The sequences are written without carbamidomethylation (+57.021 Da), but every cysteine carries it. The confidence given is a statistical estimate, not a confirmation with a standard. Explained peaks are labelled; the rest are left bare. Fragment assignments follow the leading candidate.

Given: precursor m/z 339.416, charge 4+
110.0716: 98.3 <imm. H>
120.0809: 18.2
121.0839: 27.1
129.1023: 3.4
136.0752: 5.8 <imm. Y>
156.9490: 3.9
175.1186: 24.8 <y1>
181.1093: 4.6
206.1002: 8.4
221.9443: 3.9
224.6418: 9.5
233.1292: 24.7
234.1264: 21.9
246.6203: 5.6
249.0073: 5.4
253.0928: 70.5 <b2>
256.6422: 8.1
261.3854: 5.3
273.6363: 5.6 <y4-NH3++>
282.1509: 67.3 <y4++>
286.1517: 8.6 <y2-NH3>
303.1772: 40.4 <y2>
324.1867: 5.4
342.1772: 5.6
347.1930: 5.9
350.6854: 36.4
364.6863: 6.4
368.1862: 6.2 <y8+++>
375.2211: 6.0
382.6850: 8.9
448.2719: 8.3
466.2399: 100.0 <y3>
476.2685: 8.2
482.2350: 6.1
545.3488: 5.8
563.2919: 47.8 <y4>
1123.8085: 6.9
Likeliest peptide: HDM[+15.9949]RVHPYQR
Confidence: secure, 99%
Alternatives: none in contention
Mods: oxidation on M3; Chemical formula: C57H87N21O16S; Matched intensity: 65%; Backbone bonds with an ion: 5 of 9; Protein match: KH domain-containing RNA-binding protein QKI (QKI, Q96PU8); Measured neutral mass: 1353.635 Da; Order taken from the database: H1-D2, M3-H6

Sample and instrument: Species: Homo sapiens. Proteins were digested with trypsin. Frag. method: HCD.